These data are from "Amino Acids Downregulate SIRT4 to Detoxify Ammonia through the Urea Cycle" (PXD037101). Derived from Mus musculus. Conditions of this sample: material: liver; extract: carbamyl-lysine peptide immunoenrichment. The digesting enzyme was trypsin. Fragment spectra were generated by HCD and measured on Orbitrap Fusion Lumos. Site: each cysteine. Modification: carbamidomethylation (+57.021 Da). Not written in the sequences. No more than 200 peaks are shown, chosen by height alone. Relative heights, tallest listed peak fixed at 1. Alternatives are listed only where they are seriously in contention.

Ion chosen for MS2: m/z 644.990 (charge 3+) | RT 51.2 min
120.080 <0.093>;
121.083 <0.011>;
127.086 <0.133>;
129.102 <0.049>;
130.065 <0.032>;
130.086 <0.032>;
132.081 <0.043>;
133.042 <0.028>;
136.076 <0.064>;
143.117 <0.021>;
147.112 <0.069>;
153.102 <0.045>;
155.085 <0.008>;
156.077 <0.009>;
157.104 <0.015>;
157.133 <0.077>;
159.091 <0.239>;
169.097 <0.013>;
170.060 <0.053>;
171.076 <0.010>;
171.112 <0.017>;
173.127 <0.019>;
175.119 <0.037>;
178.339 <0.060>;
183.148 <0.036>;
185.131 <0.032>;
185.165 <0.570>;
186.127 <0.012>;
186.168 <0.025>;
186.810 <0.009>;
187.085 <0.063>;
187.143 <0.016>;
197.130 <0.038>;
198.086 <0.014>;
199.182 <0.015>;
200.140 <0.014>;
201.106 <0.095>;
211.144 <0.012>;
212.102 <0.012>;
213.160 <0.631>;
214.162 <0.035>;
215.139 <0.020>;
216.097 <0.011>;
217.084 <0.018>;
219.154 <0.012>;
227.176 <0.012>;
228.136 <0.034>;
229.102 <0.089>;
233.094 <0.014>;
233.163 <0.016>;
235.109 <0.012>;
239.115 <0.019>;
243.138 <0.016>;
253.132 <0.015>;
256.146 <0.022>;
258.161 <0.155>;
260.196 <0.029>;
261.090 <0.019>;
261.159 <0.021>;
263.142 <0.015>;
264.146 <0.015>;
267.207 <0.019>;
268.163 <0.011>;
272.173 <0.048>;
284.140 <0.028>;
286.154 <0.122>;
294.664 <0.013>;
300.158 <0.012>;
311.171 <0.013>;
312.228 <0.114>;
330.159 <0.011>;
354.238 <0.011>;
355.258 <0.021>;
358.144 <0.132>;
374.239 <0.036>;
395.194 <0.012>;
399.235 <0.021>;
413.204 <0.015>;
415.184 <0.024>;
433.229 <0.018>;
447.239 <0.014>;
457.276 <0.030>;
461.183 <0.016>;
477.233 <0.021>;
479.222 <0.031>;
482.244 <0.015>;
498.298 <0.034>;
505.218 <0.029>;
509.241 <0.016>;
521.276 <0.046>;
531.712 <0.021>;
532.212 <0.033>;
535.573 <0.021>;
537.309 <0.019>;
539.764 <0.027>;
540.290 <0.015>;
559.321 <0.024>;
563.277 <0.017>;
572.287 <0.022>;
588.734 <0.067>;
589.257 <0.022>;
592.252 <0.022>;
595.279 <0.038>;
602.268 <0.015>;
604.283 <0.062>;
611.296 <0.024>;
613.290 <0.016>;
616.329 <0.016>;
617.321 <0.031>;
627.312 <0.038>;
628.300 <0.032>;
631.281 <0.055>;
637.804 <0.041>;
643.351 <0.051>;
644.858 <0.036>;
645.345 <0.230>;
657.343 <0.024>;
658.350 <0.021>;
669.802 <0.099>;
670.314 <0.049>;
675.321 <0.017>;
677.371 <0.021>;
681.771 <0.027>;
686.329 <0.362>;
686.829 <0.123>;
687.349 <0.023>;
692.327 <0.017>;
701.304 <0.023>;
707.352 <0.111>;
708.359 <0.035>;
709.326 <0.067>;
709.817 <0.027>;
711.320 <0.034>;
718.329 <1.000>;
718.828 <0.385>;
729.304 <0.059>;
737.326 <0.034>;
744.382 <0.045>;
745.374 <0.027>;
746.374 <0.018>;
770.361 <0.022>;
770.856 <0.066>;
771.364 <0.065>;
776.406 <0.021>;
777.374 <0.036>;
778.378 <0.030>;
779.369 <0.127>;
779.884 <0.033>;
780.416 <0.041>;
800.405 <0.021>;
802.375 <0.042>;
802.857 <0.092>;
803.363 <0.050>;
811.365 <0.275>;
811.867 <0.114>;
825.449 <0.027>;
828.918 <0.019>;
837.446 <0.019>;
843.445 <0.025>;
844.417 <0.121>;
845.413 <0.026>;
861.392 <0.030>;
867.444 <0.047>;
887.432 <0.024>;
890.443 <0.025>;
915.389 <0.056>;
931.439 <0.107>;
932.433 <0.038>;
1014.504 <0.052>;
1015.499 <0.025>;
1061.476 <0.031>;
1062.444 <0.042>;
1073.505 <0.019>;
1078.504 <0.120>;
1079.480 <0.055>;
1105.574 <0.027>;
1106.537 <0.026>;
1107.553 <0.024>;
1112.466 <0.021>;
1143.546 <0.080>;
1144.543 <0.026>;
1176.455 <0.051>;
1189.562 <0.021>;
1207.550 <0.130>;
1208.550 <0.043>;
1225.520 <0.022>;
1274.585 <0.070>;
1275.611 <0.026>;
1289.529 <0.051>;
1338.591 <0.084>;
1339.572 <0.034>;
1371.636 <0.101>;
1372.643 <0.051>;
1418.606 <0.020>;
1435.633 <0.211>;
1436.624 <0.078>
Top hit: VLVWPMEFSHWM[Oxidation]NIK - 99%
Molecular formula: C92H133N21O21S2
Share of listed intensity explained: 63%
Cleavages seen: 13 of 14
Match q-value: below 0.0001
Interpreted peaks: y1 at 147.112, y2 at 260.196, y3 at 374.239, y4 at 521.276, y5 at 707.352, y6 at 844.417, y7 at 931.439, y8 at 1078.504, y8(2+) at 539.764, y9 at 1207.550, y9(2+) at 604.283, y10 at 1338.591, y10(2+) at 669.802, y11 at 1435.633, y11(2+) at 718.329, y12(2+) at 811.365, b2 at 213.160, b3 at 312.228, b4 at 498.298, y1-18 at 129.102, y1-17 at 130.086, y4-64 at 457.276, y5-64 at 643.351, y6-64 at 780.416, y7-64 at 867.444, y8-17 at 1061.476, y9-18 at 1189.562, y9-18(2+) at 595.279, y10-64(2+) at 637.804, y11-17 at 1418.606, y11-64(2+) at 686.329, y11-18(2+) at 709.326, y11-17(2+) at 709.817, y12-64(2+) at 779.369, y12-18(2+) at 802.375, y12-17(2+) at 802.857, b7-18 at 837.446, a2 at 185.165, int NI-28 at 200.140, int PM-28 at 201.106, int NI at 228.136, int PM at 229.102, int ME-28 at 233.094, int FS at 235.109, int WP-28 at 256.146, int VW-28 at 258.161, int ME at 261.090, int WP at 284.140, int VW at 286.154, int PME at 358.144, int LVW at 399.235, int PMEFSH at 729.304, F immonium at 120.080, W immonium at 159.091, F immonium+i at 121.083, a2+i at 186.168, b2+i at 214.162, y11-64(2+)+i at 686.829, y5+i at 708.359, y11(2+)+i at 718.828, y12-17(2+)+i at 803.363, y12(2+)+i at 811.867, y9+i at 1208.550